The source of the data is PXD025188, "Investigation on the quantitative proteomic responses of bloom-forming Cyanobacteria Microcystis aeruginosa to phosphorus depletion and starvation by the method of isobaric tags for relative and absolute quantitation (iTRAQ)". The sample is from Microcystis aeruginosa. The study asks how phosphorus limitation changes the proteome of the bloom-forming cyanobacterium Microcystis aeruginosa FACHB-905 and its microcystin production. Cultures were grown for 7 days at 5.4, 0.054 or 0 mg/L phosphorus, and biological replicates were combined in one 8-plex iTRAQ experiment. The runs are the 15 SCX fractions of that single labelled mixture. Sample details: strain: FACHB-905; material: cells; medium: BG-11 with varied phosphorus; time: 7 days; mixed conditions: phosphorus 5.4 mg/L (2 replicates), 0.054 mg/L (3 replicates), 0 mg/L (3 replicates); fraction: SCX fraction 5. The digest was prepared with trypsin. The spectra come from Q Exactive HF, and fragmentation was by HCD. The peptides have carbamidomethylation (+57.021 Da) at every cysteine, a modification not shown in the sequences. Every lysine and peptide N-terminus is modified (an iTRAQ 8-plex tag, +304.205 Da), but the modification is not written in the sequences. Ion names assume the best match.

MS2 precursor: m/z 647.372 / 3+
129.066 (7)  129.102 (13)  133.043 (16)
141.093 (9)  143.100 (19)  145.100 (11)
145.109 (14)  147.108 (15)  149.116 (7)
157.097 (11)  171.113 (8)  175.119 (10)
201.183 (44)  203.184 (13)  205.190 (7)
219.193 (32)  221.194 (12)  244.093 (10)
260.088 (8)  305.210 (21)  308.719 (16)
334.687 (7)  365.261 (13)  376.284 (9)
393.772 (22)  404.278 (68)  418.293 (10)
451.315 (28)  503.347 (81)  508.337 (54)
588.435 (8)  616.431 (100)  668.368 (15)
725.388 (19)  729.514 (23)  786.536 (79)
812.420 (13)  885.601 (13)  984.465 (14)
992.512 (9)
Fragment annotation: {"y1 +K": 451.32, "y2 +G": 508.34, "y3 +C": 668.37, "y3^2": 334.69, "y4 +G": 725.39, "y5 +S": 812.42, "y7 +GD": 984.47, "b1 +V": 404.28, "b2 +V": 503.35, "b3 +L": 616.43, "b4 +I": 729.51, "b5 +G": 786.54, "b6 +V": 885.60, "a1": 376.28, "a3": 588.44, "int. AG": 129.07, "int. GV-28": 129.10, "int. GV": 157.10, "int. IG": 171.11, "int. AGD": 244.09, "int. GDS": 260.09, "C(cam) immonium": 133.04, "cleaved tag": 305.21}
Sequences that fit:
1. VVLIGVAGDSGCGK, probability 99%
Elemental formula: C70[13C]14H146N22[15N]2O25S
Calculated mass: 1939.1022 Da
Explained intensity: 70%
Protein: phosphoribulokinase (prk, B0JPU3)
Neutral mass: 1939.094 Da
Residues whose order the peaks leave open: G8-D9